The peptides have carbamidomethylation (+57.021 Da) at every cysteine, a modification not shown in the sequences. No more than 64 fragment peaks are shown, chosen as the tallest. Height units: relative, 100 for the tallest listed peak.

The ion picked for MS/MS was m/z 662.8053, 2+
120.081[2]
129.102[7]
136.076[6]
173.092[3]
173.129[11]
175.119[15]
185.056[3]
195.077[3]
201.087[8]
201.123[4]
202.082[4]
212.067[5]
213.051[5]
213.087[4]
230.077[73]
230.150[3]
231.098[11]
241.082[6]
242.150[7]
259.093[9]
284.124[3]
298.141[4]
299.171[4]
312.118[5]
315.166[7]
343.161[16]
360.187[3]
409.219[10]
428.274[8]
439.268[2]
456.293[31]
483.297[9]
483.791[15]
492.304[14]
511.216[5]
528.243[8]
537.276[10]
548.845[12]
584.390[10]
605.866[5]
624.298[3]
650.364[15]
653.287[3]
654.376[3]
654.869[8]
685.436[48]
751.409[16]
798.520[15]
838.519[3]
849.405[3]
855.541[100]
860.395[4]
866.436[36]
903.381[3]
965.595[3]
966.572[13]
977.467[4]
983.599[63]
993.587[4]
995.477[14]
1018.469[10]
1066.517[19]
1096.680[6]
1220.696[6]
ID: EEAEN(+0.98)TLQSFR (prob. 0.99)
Elemental formula: C55H85N15O23; Monoisotopic mass: 1323.5943 Da; Matched intensity: 23%; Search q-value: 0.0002; Protein match: Vimentin (VIM, P08670); Protein's organism: Homo sapiens; Neutral mass: 1323.596 Da; Order not fixed by the main ion series: S9-F10
Matched peaks:
* 175.119 = y1
* 409.219 = y3
* 537.276 = y4
* 650.364 = y5
* 751.409 = y6
* 866.436 = y7
* 995.477 = y8
* 1066.517 = y9
* 259.093 = b2
* 849.405 = y7-NH3
* 977.467 = y8-H2O
* 241.082 = b2-H2O
* 312.118 = b3-H2O
* 231.098 = a2
* 120.081 = imm F

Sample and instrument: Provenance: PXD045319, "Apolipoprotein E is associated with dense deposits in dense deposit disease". The biological source of the sample is Homo sapiens. Sample conditions: material: laser-microdissected glomeruli (FFPE kidney biopsy). The digestion used trypsin.